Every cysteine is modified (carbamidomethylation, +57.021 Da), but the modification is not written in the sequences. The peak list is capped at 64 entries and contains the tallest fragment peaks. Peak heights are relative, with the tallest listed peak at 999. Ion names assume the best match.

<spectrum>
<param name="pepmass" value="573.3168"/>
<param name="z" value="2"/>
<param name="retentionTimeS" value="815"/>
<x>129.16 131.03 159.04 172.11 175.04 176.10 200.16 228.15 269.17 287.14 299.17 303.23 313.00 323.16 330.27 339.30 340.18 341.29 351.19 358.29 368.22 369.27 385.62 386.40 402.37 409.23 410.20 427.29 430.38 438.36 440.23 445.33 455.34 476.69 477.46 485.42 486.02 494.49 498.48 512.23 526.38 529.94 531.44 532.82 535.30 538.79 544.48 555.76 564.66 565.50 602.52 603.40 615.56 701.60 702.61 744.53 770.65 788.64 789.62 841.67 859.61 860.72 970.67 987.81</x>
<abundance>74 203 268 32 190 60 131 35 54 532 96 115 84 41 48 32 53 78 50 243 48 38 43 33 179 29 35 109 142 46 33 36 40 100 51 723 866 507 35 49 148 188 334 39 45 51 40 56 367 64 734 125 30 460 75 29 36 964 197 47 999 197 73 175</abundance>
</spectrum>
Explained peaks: y1 +R = 175.04, y2 +K = 303.23, y3 +V = 402.37, y4 +E = 531.44, y5 +A = 602.52, y6 +V = 701.60, y7 +S = 788.64, y8 +A = 859.61, y8++ = 430.38, y9 +Q = 987.81, y9++ = 494.49, y10++ +A = 529.94, b2 +SA = 159.04, b3 +Q = 287.14, b4 +A = 358.29, b5 +S = 445.33, b6 +V = 544.48, b7 +A = 615.56, b8 +E = 744.53, y7-H2O = 770.65, y8-H2O = 841.67, y9-NH3 = 970.67, b3-H2O = 269.17, b4-H2O = 340.18, b4-NH3 = 341.29, b5-H2O = 427.29, b6-H2O = 526.38, a2 = 131.03, a4 = 330.27, precursor-H2O++ = 564.66, y5 M+1 = 603.40, y6 M+1 = 702.61, y7 M+1 = 789.62, y8 M+1 = 860.72
Candidate: SAQASVAEVKR, high
Formula: C47H84N16O17
Monoisotopic mass: 1144.6200 Da
Bonds covered: 10 of 10
From protein: Protein meaA (KEC54_01200, A0AAX3WFR7)
Residues: 2-12
Protein's organism: Methylorubrum extorquens
Measured neutral mass: 1144.619 Da

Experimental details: Taxon: Methylorubrum extorquens PA1. Recorded for this sample: strain: PA1; material: bacterial cells. Peptides were generated by digestion with trypsin. Tandem mass spectra were obtained on Orbitrap Fusion by means of HCD fragmentation. Fragment tolerance: 0.5 m/z.